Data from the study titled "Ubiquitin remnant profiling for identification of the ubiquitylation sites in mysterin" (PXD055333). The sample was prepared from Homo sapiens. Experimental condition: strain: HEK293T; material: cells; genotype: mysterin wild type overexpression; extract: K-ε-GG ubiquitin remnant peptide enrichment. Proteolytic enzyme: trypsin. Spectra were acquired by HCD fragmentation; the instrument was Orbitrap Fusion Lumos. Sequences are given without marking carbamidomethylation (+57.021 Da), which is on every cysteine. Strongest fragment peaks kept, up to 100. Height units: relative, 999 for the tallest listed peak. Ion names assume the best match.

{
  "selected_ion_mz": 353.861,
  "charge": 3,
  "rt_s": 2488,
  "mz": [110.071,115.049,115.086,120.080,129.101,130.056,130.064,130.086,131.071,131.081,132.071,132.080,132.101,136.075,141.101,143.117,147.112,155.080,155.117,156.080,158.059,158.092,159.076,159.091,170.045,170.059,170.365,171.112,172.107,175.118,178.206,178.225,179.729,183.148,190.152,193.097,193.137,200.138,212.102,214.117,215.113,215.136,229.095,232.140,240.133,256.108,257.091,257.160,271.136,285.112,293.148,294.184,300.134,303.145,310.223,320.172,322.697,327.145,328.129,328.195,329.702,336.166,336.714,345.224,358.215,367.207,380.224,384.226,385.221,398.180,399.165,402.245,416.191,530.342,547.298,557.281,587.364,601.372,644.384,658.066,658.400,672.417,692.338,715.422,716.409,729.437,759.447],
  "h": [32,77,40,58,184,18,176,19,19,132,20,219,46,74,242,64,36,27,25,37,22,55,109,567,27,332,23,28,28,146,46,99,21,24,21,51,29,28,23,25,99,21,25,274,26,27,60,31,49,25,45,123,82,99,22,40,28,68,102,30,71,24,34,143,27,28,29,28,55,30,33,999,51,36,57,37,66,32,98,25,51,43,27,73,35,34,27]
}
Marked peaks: {"402.25": "y4", "159.09": "W immonium", "232.14": "y2", "175.12": "y1", "345.22": "y3", "131.08": "int SA-CO", "159.08": "int SA", "215.11": "y2-NH3", "644.38": "y5", "715.42": "y6", "327.15": "b3-H2O", "143.12": "int GI-CO", "385.22": "y4-NH3", "158.09": "y1-NH3", "416.19": "b4", "328.20": "y3-NH3", "398.18": "b4-H2O", "171.11": "int GI", "322.70": "y5^2", "256.11": "b2-H2O", "358.22": "y6^2"}
Proposed peptide: WSAAK[+114.0429]GIGR, confident
Modified residues: a diglycine remnant of ubiquitin on K5; Molecular formula: C46H74N16O13; Monoisotopic mass: 1058.5621 Da; Matched intensity: 46%; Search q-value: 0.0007; Observed mass: 1058.561 Da